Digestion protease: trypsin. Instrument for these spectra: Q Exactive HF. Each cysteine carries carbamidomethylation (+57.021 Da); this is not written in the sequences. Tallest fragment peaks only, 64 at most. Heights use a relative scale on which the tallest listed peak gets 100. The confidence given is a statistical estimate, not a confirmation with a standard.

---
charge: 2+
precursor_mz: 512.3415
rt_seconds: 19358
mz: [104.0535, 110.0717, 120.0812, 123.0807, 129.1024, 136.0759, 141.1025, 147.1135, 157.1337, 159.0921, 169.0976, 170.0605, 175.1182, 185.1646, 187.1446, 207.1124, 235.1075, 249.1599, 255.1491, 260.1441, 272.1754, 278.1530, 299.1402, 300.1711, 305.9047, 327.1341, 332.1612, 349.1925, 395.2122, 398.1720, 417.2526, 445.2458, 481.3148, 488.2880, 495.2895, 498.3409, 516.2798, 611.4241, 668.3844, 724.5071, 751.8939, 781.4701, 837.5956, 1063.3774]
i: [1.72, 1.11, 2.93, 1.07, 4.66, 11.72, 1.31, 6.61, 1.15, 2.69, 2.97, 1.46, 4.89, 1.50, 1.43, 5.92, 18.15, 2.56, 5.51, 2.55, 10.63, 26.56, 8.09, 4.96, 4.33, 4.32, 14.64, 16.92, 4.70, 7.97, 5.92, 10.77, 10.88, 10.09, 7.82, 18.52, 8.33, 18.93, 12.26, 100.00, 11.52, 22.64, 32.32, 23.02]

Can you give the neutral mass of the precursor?
1022.668 Da, the result of (m/z minus 1.00728) times 2.

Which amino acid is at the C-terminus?
The residue is arginine (R).

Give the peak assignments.
175.1182 y1; 498.3409 y4; 611.4241 y5; 724.5071 y6; 837.5956 y7; 300.1711 b2; 481.3148 y4-NH3; 272.1754 a2; 159.0921 imm W

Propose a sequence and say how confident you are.
WLLLPLLR (prob. 0.99)